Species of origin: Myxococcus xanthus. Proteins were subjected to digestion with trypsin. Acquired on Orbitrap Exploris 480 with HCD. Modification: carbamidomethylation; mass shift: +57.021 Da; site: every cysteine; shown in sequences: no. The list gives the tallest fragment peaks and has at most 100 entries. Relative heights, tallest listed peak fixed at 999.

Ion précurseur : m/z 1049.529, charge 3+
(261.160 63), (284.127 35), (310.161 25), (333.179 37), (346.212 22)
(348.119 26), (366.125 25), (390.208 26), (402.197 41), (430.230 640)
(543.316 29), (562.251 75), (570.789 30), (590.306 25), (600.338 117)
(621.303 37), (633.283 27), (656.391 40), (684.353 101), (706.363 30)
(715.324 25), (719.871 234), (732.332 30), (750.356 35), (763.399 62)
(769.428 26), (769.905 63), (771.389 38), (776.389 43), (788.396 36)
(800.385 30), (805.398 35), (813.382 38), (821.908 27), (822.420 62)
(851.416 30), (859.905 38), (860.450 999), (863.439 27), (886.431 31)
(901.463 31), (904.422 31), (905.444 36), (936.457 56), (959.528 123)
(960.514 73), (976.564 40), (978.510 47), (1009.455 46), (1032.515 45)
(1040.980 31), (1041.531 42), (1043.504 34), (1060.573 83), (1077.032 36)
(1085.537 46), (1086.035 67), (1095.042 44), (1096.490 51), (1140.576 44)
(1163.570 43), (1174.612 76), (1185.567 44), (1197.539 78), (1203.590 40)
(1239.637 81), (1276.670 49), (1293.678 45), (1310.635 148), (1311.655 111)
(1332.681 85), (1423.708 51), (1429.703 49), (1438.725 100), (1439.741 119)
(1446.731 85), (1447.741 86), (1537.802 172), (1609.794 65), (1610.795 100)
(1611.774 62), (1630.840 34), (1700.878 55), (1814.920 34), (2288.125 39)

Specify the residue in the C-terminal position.
K = lysine.

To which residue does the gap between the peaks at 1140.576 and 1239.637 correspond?
The step is 99.061; valine (V) has residue mass 99.068 and matches it.

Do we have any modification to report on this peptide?
Modifications to report: none.

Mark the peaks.
860.450 is y8, 430.230 is y4, 719.871 is b14(2+), 1537.802 is b15, 959.528 is y9, 1439.741 is b14+i, 600.338 is y6, 684.353 is b13(2+), 1610.795 is y15+i, 1438.725 is b14, 1447.741 is y14+i, 1332.681 is y13, 1446.731 is y14, 1060.573 is y10, 1239.637 is b11, 1174.612 is y11, 562.251 is b5, 1086.035 is b21-NH3(2+), 1609.794 is y15, 261.160 is b2, 763.399 is y7, 936.457 is b18(2+), 1700.878 is b16, 1429.703 is y14-NH3, 1085.537 is b21-H2O(2+), 1140.576 is b10, 333.179 is y3, 805.398 is y15(2+), 284.127 is int(PGE), 1814.920 is b17, 570.789 is b10(2+), 543.316 is y5, 390.208 is b3

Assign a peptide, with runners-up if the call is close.
FLEGDPDRPLVAGAVYNGTNTVPYGLPGEK
Certainty: 0.99

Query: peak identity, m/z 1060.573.
Identity of m/z 1060.573: y10 - the last 10 residues (TVPYGLPGEK), charge 1+.

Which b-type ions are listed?
b2, b3, b5, b10, b11, b13, b14, b15, b16, b17 and b18.

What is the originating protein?
Type IV secretion protein Rhs (BHS09_27880, A0AAE6KUJ8), residues 438 to 467 (not unique: other genes encoding it, 1).

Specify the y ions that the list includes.
y3, y4, y5, y6, y7, y8, y9, y10, y11, y13, y14 and y15.